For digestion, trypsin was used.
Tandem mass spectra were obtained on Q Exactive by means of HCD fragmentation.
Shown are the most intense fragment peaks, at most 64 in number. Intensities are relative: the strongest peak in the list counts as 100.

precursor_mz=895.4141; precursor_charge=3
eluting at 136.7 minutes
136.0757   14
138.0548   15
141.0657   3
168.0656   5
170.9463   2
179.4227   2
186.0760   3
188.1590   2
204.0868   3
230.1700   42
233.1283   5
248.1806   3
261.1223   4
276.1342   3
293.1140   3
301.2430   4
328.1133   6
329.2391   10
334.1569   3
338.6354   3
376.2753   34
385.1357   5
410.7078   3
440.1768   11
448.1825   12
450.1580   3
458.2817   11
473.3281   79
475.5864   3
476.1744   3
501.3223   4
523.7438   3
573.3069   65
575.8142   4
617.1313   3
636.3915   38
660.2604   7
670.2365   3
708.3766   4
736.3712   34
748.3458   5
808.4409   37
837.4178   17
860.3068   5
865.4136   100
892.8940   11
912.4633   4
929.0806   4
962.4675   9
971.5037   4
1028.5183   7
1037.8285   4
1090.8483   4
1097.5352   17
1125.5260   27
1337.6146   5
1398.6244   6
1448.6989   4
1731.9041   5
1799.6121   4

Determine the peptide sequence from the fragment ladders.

The 3+ precursor at m/z 895.4141 corresponds to a neutral mass of 2683.220 Da.

The y series is read from the C-terminus and starts from water plus a proton (19.018):
y1 376.2753: +357.2575 = K(+229.16)
y2 473.3281: +97.0528 = P
y3 636.3915: +163.0634 = Y
y5 808.4409: +172.0494 = tentatively D + G, order unknown
y6 971.5037: +163.0628 = Y
y7 1028.5183: +57.0146 = G
Difference between MH+ and the last y ion: 1655.71 = an open gap

With a proton (1.007) as the starting point, the b ladder from the N-terminus reads:
b1 329.2391: +328.2318 = V with the terminal +229.16
b2 458.2817: +129.0426 = E
b3 573.3069: +115.0252 = D
b4 736.3712: +163.0643 = Y
b5 865.4136: +129.0424 = E
b6 962.4675: +97.0539 = P
b7 1125.5260: +163.0585 = Y
b9 1337.6146: +212.0886 = tentatively D + P, order unknown

Given the precursor mass, the b ion at 1337.6146 and the y ion at 1028.5183 break bonds that are 319.10 apart: an open gap

Result: (+229.16)-VEDYEPY[212.0886 Da][319.10 Da]GY[172.0494 Da]YPK(+229.16), incomplete where a mass is shown.

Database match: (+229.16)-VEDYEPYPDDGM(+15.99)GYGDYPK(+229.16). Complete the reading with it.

The gap of 212.0886 is PD, calculated 212.080.
The gap of 319.10 is DGM(+15.99), calculated 319.084.
The gap of 172.0494 is GD, calculated 172.048.
Its calculated mass is 2683.204 Da, and the precursor gives 2683.220.

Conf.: strong
Labelled peaks:
  136.0757 imm Y
  230.1700 intact tag
  233.1283 int(PY-CO)
  261.1223 int(PY)
  293.1140 int(YE)
  301.2430 a_1
  328.1133 int(PDD)
  329.2391 b_1
  376.2753 y_1
  385.1357 int(PDDG)
  458.2817 b_2
  473.3281 y_2
  573.3069 b_3
  636.3915 y_3
  708.3766 a_4
  736.3712 b_4
  808.4409 y_5
  837.4178 a_5
  865.4136 b_5
  962.4675 b_6
  971.5037 y_6
  1028.5183 y_7
  1097.5352 a_7
  1125.5260 b_7
  1337.6146 b_9